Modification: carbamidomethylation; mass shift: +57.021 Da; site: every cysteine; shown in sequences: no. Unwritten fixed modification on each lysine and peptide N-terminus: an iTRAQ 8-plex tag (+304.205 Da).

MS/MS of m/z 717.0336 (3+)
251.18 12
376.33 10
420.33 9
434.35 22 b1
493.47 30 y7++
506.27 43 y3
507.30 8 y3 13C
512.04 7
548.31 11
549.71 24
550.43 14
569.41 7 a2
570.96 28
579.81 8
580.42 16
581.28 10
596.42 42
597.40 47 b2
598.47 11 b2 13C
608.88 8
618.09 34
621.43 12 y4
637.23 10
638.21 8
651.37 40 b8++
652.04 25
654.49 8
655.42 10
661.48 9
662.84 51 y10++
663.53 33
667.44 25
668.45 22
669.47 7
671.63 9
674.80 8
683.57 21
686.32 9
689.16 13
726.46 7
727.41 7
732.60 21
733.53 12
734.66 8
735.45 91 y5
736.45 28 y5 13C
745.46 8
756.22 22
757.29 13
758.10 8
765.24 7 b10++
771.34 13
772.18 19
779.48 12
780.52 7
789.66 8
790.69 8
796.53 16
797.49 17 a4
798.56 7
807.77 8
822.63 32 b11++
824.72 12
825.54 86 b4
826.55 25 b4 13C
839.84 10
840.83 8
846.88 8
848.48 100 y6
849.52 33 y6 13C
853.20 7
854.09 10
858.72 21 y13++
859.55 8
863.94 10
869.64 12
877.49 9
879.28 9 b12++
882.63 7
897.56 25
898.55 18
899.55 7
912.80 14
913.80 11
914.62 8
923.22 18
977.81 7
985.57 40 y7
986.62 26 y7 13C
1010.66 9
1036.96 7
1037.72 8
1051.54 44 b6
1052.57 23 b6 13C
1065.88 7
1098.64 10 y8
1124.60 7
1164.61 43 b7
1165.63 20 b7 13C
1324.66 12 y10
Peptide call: EYVEPELHINDLW[+31.9898]R (very likely)
Calculated monoisotopic mass: 2148.0794 Da
Explained intensity: 51%
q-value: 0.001
Measured neutral mass: 2148.079 Da
Order not shown by the fragments: V3-E4, P5-E6, W13-R14

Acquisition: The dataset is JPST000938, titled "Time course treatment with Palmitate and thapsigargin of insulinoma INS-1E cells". The biological material was derived from Rattus rattus. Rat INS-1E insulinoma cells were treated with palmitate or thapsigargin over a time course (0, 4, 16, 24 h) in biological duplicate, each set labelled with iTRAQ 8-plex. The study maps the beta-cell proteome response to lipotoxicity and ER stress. Conditions of this sample: material: INS-1E insulinoma cells; strain: INS-1E. Protease for the digest: trypsin. Instrument and fragmentation method: LTQ Orbitrap Velos, CID. Fragment tolerance: 0.5 m/z.